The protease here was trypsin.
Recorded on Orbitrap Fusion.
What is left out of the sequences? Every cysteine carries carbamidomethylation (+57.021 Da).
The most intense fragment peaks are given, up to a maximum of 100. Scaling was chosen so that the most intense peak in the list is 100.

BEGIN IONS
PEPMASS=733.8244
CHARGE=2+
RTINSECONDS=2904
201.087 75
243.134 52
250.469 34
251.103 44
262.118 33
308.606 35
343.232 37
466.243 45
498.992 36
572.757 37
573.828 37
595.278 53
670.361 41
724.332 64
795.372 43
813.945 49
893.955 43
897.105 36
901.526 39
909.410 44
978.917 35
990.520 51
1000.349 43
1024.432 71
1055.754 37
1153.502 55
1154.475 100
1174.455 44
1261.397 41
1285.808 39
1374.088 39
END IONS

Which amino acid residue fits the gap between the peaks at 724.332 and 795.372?
For a gap of 71.040, the match is alanine (A), with residue mass 71.037.

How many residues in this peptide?
13 residues long.

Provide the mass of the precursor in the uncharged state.
Multiplying (m/z − 1.00728) by 2 gives a neutral mass of 1465.634 Da.

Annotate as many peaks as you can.
201.087 [b2] | 466.243 [y4] | 595.278 [y5] | 724.332 [y6] | 795.372 [y7] | 909.410 [y8] | 1024.432 [y9]

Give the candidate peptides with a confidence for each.
* EALEDNAEEFSGR (99%)

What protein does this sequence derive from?
Cytochrome P450 (Cyp2a22, B2RXZ2), residues 88 to 100.

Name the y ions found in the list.
y4, y5, y6, y7, y8 and y9.

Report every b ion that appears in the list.
b2.